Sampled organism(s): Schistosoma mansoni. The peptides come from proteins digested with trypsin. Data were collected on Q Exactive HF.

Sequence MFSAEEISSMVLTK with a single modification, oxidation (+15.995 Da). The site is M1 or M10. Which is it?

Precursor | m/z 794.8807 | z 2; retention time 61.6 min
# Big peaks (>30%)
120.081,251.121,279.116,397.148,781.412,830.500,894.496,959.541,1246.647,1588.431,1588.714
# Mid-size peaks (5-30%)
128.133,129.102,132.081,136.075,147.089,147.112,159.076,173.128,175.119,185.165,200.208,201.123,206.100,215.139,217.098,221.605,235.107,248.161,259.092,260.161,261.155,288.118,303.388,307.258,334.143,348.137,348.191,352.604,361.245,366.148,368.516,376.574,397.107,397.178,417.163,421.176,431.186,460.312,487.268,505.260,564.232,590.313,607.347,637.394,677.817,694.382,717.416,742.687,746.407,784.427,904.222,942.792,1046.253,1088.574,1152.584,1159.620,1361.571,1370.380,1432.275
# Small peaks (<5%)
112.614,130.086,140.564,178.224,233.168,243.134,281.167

The position is M10, as in MFSAEEISSM[Oxidation]VLTK. Placement on M10 fits b2 at 279.116, y7 at 781.412 and y8 at 894.496; placement on M1 does not.

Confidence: near certain, 99%
Peak labels: 120.081 [immonium F]; 129.102 [y1-18]; 130.086 [y1-17]; 147.112 [y1]; 248.161 [y2]; 251.121 [a2]; 279.116 [b2]; 288.118 [internal SAE]; 334.143 [internal SM[Oxidation]V]; 348.137 [b3-18]; 361.245 [y3]; 366.148 [b3]; 417.163 [internal SAEE]; 421.176 [internal SSM[Oxidation]V]; 460.312 [y4]; 607.347 [y5]; 694.382 [y6]; 717.416 [y7-64]; 781.412 [y7]; 830.500 [y8-64]; 894.496 [y8]; 959.541 [y9-64]; 1152.584 [y10]; 1159.620 [y11-64]; 1246.647 [y12-64]